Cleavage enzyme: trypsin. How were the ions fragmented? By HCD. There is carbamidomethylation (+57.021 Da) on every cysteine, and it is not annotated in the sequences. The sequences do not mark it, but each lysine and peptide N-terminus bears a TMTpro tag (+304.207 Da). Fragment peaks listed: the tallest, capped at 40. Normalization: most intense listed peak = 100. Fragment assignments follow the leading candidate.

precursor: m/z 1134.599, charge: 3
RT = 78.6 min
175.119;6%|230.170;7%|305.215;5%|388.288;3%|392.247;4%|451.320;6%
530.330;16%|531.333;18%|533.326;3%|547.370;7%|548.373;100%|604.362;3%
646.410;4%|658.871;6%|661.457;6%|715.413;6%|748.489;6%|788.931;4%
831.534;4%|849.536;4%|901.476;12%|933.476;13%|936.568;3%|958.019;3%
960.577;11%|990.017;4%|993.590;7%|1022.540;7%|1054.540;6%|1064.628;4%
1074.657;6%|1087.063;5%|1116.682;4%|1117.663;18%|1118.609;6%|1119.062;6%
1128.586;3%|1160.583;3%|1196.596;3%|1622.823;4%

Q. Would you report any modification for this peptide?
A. Yes (oxidation on M8).

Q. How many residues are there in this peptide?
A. The peptide has 23 residues.

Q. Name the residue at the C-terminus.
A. Lysine (K)

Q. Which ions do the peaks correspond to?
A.
  305.215 whole tag
  392.247 b(1)
  451.320 y(1)
  548.373 y(2)
  658.871 b(6)^2+
  661.457 y(3)
  715.413 b(7)^2+
  748.489 y(4)
  788.931 b(8)^2+
  831.534 y(5)-H2O
  849.536 y(5)
  933.476 b(11)^2+
  936.568 y(6)
  990.017 b(12)^2+
  993.590 y(7)
  1054.540 b(13)^2+
  1064.628 y(8)
  1119.062 b(14)^2+
  1128.586 p-H2O^3+
  1160.583 b(15)-H2O^2+
  1196.596 b(16)-NH3^2+

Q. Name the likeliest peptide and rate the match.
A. SFSKEELM(ox)SSDLEETAGSTSIPK (99%)

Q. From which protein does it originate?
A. Nucleolar protein 56 (NOP56, O00567, Homo sapiens), residues 511 to 533.